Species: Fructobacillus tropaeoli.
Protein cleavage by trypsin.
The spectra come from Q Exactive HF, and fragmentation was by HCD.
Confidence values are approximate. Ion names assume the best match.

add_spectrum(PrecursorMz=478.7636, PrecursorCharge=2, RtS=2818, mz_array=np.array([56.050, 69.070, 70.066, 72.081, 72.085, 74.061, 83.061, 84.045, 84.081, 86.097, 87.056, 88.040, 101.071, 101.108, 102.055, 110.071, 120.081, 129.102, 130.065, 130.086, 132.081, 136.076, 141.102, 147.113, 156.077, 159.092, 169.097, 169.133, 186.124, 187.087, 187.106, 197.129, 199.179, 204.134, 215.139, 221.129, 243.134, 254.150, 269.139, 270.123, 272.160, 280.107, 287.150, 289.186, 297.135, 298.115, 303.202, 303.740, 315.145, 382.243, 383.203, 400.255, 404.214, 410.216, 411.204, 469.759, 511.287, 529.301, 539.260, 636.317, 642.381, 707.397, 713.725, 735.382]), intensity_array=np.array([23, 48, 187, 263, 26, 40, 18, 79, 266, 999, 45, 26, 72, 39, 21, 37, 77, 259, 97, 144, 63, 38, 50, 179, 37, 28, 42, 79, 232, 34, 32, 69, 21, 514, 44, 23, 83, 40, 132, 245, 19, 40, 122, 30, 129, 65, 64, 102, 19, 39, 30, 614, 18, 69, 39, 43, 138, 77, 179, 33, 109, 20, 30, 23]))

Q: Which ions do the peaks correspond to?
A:
70.066 imm(P)
72.081 imm(V)
84.045 imm(E-H2O)
84.081 imm(K-NH3)
86.097 imm(L/I)
101.071 a1
101.108 imm(K)
102.055 imm(E)
129.102 y1-H2O
130.086 y1-NH3
147.113 y1
159.092 imm(W)
169.133 int PV-CO
186.124 y2-H2O
187.106 y2-NH3
197.129 int PV
204.134 y2
215.139 int IE-CO
243.134 int IE
254.150 int PVG
287.150 a2
297.135 b2-H2O
298.115 b2-NH3
303.202 y3
315.145 b2
382.243 y4-H2O
400.255 y4
410.216 b3-H2O
411.204 b3-NH3
469.759 parent-H2O^2
511.287 y5-H2O
529.301 y5
539.260 b4-H2O
636.317 b5-H2O
642.381 y6
735.382 b6-H2O

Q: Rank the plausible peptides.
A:
1) QWIEPVGK (99%)

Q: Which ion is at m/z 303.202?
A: You are looking at y3 at m/z 303.202, which corresponds to the last 3 residues (VGK), charge 1+.

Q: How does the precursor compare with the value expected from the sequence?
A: The mass error is -0.1 ppm, as the calculated m/z is 478.7636.